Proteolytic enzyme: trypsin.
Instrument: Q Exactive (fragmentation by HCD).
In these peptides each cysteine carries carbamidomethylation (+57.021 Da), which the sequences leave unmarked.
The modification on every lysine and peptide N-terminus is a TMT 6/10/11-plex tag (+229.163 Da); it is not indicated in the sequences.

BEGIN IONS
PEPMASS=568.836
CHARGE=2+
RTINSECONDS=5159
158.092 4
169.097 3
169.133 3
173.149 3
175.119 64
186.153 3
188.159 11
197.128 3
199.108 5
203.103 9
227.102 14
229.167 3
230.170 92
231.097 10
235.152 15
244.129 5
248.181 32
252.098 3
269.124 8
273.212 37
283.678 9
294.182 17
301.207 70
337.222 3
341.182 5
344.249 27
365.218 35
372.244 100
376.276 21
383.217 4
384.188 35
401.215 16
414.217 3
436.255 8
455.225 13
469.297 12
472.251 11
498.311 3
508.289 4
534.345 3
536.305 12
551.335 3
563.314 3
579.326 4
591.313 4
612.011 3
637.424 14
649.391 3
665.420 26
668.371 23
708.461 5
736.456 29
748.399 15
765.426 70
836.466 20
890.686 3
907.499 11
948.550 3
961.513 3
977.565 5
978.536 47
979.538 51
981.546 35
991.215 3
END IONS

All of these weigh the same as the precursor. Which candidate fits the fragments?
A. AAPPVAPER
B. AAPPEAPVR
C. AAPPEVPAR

The peptide is AAPPVAPER (A).

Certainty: 99%
Ion assignments:
ion	m/z
y1	175.12
y3	401.22
y4	472.25
y6	668.37
y7	765.43
y7++	383.22
y8	836.47
b1	301.21
b2	372.24
b3	469.30
b5	665.42
b6	736.46
y1-NH3	158.09
y3-NH3	384.19
y4-NH3	455.23
y7-NH3	748.40
a1	273.21
a2	344.25
a5	637.42
a6	708.46
internal-AP	169.10
internal-PV-CO	169.13
internal-PV	197.13
internal-PE-CO	199.11
internal-PE	227.10
internal-PPV	294.18
internal-APPV	365.22
internal-PPVAPE	591.31
cleaved tag	230.17